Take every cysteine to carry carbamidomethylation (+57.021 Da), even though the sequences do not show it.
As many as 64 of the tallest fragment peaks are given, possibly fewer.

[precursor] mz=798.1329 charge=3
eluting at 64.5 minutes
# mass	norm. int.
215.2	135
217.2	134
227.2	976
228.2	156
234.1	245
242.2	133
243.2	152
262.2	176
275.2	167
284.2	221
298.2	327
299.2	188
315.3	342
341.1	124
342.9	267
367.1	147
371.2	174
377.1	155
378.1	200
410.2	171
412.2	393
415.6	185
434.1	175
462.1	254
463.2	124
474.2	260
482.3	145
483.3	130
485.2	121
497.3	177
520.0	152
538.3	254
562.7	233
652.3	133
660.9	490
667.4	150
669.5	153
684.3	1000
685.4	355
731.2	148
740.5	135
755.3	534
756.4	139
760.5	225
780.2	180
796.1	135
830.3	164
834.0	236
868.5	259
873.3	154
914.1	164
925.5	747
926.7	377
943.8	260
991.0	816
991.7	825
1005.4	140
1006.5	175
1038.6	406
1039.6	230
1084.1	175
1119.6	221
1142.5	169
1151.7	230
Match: LIANPGCFPTAVLLGLAPLAQKK [99%]
Modified residues: only the fixed ones
Elemental formula: C111H186N28O28S
Calculated monoisotopic mass: 2391.3712 Da
Mass error: +2.4 ppm
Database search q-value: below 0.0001
Taxon: Bacillus subtilis
Observed mass: 2391.377 Da
Residues whose order the peaks leave open: P5-G6, P9-A11, P18-L19, A20-Q21
Marked peaks: [(227.2, "b2"), (275.2, "y2"), (298.2, "b3"), (342.9, "y6^2"), (412.2, "b4"), (474.2, "y4"), (520.0, "y10^2"), (538.3, "a6"), (562.7, "b11-18^2"), (667.4, "y6-17"), (684.3, "y6"), (685.4, "y6+i"), (755.3, "y7"), (756.4, "y7+i"), (760.5, "y15^2 or y22^3"), (834.0, "y16^2"), (868.5, "y8"), (873.3, "b8"), (914.1, "y17^2"), (925.5, "y9"), (926.7, "y9+i"), (991.0, "y19^2"), (1038.6, "y10"), (1039.6, "y10+i"), (1084.1, "y21^2"), (1142.5, "b11"), (1151.7, "y11")]

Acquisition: The sample was prepared from Bacillus subtilis subsp. subtilis NCIB 3610 = ATCC 6051 = DSM 10. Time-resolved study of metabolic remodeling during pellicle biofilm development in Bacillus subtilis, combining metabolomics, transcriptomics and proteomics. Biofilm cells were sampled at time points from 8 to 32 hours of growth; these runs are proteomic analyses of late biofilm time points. The enzyme used for digestion was trypsin. The fragments were produced by HCD. Fragment tolerance: 0.5 m/z.